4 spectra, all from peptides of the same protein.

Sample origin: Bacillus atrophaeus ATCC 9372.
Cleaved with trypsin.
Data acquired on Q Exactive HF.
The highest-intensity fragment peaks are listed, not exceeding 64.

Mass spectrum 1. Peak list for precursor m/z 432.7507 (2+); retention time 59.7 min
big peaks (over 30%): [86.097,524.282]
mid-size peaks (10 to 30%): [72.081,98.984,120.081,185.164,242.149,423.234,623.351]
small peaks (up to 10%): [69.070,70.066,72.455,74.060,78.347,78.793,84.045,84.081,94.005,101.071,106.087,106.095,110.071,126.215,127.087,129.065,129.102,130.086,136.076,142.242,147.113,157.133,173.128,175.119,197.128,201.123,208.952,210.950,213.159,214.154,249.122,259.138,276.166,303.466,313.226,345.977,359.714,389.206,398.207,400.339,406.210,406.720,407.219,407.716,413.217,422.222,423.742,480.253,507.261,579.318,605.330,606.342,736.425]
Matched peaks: 175.119 -> y1, 276.166 -> y2, 423.234 -> y3, 524.282 -> y4, 623.351 -> y5, 129.065 -> b2, 242.149 -> b3, 259.138 -> y2-NH3, 406.210 -> y3-NH3, 507.261 -> y4-NH3, 359.714 -> y6-H2O 2+, 101.071 -> a2, 214.154 -> a3, 423.742 -> precursor-H2O 2+, 173.128 -> int. VT-CO, 185.164 -> int. IV-CO, 201.123 -> int. VT, 213.159 -> int. IV, 249.122 -> int. TF, 72.081 -> immonium V, 74.060 -> immonium T, 86.097 -> immonium L/I, 120.081 -> immonium F
Rank 1: GAIVTFTR
Chance of being right: 0.99

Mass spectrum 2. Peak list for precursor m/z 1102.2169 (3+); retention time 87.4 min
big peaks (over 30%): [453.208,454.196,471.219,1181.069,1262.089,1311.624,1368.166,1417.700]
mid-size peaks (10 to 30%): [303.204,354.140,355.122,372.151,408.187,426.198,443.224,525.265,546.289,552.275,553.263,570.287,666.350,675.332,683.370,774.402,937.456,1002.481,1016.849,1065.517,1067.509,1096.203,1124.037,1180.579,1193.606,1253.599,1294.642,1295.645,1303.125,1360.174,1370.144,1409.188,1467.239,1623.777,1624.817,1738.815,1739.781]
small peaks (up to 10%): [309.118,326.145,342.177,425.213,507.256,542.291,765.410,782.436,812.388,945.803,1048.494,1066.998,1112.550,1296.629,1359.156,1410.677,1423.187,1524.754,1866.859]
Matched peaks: 303.204 -> y3, 546.289 -> y5, 675.332 -> y6, 774.402 -> y7, 937.456 -> y8, 1065.517 -> y9, 1193.606 -> y10, 1294.642 -> y11, 1623.777 -> y14, 812.388 -> y14 2+, 1738.815 -> y15, 1002.481 -> y17 2+, 1066.998 -> y18 2+, 1124.037 -> y19 2+, 1180.579 -> y20 2+, 1262.089 -> y21 2+, 1311.624 -> y22 2+, 1368.166 -> y23 2+, 1417.700 -> y24 2+, 1467.239 -> y25 2+, 372.151 -> b4, 471.219 -> b5, 570.287 -> b6, 683.370 -> b7, 782.436 -> b8, 1048.494 -> y9-NH3, 1253.599 -> y21-NH3 2+, 1303.125 -> y22-NH3 2+, 1359.156 -> y23-H2O 2+, 1409.188 -> y24-NH3 2+, 354.140 -> b4-H2O, 355.122 -> b4-NH3, 453.208 -> b5-H2O, 454.196 -> b5-NH3, 552.275 -> b6-H2O, 553.263 -> b6-NH3, 666.350 -> b7-NH3, 765.410 -> b8-NH3, 443.224 -> a5, 542.291 -> a6, 1096.203 -> precursor-H2O 3+, 342.177 -> int. GANV, 1295.645 -> y11 13C
Rank 1: EGANVVIVYLNEHKDAEETKQYVENEGVK
Chance of being right: 0.99

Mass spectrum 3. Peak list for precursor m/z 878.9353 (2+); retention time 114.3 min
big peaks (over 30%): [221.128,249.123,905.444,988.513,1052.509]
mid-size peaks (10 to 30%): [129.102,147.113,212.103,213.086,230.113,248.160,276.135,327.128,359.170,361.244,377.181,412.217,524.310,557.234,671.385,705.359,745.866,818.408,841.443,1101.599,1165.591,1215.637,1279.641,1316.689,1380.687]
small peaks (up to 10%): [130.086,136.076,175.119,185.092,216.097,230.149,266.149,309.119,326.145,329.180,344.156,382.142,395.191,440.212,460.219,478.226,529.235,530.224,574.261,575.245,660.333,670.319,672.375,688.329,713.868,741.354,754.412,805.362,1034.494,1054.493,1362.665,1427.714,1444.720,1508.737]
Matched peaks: 147.113 -> y1, 248.160 -> y2, 361.244 -> y3, 524.310 -> y4, 671.385 -> y5, 818.408 -> y6, 905.444 -> y7, 1052.509 -> y8, 1165.591 -> y9, 1279.641 -> y10, 1380.687 -> y11, 1508.737 -> y12, 249.123 -> b2, 377.181 -> b3, 478.226 -> b4, 705.359 -> b6, 129.102 -> y1-H2O, 130.086 -> y1-NH3, 230.149 -> y2-H2O, 754.412 -> y6-CH4SO, 841.443 -> y7-CH4SO, 988.513 -> y8-CH4SO, 1034.494 -> y8-H2O, 1101.599 -> y9-CH4SO, 1215.637 -> y10-CH4SO, 1316.689 -> y11-CH4SO, 1362.665 -> y11-H2O, 745.866 -> y12-H2O 2+, 359.170 -> b3-H2O, 460.219 -> b4-H2O, 574.261 -> b5-H2O, 575.245 -> b5-NH3, 688.329 -> b6-NH3, 221.128 -> a2, 212.103 -> int. QT-H2O, 216.097 -> int. TN, 230.113 -> int. QT, 276.135 -> int. FQ, 326.145 -> int. QTN-H2O, 329.180 -> int. TNI, 344.156 -> int. QTN, 382.142 -> int. FSM[Oxidation], 136.076 -> immonium Y
Rank 1: TFQTNIFSM[Oxidation]FYLTK
Chance of being right: 0.99

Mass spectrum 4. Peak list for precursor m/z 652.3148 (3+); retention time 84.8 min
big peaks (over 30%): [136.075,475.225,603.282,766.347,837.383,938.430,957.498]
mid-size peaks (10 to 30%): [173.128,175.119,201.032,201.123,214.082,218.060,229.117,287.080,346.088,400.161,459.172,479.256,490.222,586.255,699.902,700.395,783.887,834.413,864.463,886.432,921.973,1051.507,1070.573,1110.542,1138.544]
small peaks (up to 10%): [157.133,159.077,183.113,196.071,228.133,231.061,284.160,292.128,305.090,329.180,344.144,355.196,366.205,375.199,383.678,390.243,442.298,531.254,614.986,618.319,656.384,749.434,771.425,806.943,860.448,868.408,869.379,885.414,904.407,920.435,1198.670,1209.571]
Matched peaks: 175.119 -> y1, 475.225 -> y4, 603.282 -> y5, 766.347 -> y6, 383.678 -> y6 2+, 837.383 -> y7, 938.430 -> y8, 1051.507 -> y9, 1138.544 -> y10, 1209.571 -> y11, 218.060 -> b2, 305.090 -> b3, 531.254 -> b5, 904.407 -> b9, 586.255 -> y5-NH3, 287.080 -> b3-H2O, 400.161 -> b4-H2O, 159.077 -> int. AS, 173.128 -> int. SI-CO, 183.113 -> int. SI-H2O, 201.123 -> int. SI, 228.133 -> int. IN, 292.128 -> int. YQ, 329.180 -> int. INT, 136.075 -> immonium Y
Rank 1: GC[Carbamidomethyl]SIINTASITAYQGNER
Chance of being right: 0.99
Probable co-eluting peptide: IDDDVSLKLPELKDAER [z=3] - 229.117 -> b2, 344.144 -> b3, 375.199 -> y3, 459.172 -> b4, 490.222 -> y4, 618.319 -> y5, 860.448 -> y7, 957.498 -> y8, 1070.573 -> y9, 1198.670 -> y10

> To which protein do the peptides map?
Oxidoreductase (BATR1942_02850, A0ABM5LUI0).

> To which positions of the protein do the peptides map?
EGANVVIVYLNEHKDAEETKQYVENEGVK (64-92), TFQTNIFSMFYLTK (147-160), GCSIINTASITAYQGNER (169-186), GAIVTFTR (195-202).

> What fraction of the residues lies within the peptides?
They cover 24% of the protein, 69 of its 285 residues.